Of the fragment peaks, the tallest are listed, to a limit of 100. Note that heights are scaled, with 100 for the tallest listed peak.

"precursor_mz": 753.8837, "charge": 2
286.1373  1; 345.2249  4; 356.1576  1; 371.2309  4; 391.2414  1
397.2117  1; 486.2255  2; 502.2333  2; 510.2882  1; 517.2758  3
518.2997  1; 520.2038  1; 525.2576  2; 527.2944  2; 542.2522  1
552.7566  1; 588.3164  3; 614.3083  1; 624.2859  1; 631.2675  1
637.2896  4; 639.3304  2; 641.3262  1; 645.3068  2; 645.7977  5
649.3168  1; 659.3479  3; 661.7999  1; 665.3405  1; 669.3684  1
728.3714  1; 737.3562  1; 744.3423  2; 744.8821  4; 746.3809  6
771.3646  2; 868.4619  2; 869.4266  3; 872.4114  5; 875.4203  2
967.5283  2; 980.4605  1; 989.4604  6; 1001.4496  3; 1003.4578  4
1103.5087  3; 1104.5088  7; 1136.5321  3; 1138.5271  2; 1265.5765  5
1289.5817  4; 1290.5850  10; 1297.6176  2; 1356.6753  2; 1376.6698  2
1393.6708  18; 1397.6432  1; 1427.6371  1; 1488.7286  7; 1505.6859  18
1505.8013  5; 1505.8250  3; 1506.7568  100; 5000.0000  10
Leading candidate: LKEFNESAAGDGLR (confidence 99%)
Modifications: none
Monoisotopic mass: 1505.7474 Da
Precursor error: +3.6 ppm
Observed mass: 1505.753 Da
Residues the ladder does not order: G10-D11, G12-R14
Ion assignments: y3 (345.22), y5 (517.28), y6 (588.32), y7 (659.35), y8 (746.38), y9 (875.42), y10 (989.46), y11 (1136.53), y12 (1265.58), y13 (1393.67), b3 (371.23), b4 (518.30), y8-H2O (728.37), y10-H2O++ (486.23), y12-H2O++ (624.29), precursor-H2O++ (744.88), precursor (1506.76), EFNE internal (520.20)

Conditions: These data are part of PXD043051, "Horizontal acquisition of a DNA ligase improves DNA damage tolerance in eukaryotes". Organism of origin: Adineta vaga. Sample details: material: whole animal soluble protein extract. Protein digestion was performed with trypsin. The instrument used was timsTOF Pro.